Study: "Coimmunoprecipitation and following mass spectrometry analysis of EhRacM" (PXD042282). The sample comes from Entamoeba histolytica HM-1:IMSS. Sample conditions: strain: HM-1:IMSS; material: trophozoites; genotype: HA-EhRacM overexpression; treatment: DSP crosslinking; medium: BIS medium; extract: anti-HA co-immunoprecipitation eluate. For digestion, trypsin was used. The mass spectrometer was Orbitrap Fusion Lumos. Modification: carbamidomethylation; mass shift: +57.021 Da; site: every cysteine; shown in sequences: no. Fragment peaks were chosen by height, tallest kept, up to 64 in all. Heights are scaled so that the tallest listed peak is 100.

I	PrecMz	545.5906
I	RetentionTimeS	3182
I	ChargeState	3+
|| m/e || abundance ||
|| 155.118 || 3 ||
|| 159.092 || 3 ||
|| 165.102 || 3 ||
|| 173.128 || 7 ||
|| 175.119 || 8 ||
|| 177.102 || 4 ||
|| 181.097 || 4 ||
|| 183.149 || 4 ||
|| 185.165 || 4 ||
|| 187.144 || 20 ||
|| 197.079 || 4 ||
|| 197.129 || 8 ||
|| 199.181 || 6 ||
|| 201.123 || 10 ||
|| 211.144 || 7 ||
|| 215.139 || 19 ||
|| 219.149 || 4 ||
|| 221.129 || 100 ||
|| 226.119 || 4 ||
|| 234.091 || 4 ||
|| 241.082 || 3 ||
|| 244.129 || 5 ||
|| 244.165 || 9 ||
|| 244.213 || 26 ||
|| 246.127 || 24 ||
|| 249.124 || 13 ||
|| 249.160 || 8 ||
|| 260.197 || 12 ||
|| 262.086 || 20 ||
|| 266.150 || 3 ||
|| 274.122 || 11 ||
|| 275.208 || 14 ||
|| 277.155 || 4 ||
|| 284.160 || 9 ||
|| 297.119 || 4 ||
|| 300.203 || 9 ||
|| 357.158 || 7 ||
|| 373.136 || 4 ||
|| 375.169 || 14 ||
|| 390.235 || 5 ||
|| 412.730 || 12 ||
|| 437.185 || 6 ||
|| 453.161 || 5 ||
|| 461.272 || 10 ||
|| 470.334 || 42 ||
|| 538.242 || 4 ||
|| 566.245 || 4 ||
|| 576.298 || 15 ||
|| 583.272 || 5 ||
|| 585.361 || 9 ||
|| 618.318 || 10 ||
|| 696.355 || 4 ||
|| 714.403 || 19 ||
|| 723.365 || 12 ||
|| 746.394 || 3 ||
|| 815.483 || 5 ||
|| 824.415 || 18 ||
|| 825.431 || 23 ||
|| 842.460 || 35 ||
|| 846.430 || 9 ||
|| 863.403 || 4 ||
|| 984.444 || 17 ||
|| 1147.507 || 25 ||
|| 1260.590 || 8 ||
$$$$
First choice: ITCLYCTFDADKK - secure
PTMs: only the fixed ones
Formula: C71H111N17O23S2
Precursor mass error: +1.2 ppm
Bond coverage: 10 of 12
From protein: glutamine--tRNA ligase (EHI_062700, C4M1P6)
Species: Entamoeba histolytica
Precursor neutral mass: 1633.750 Da
Peak annotations: 1147.507 y9 | 187.144 a2 | 215.139 b2 | 824.415 y7 | 984.444 y8 | 576.298 y5 | 375.169 b3 | 275.208 y2 | 723.365 y6 | 461.272 y4 | 1260.590 y10 | 197.129 b2-H2O | 357.158 b3-H2O | 437.185 int CLY | 390.235 y3
Apparently also in the isolation window: TFQEDPLIK [z=2] - 249.124 b2 | 260.197 y2 | 470.334 y4 | 585.361 y5 | 714.403 y6 | 842.460 y7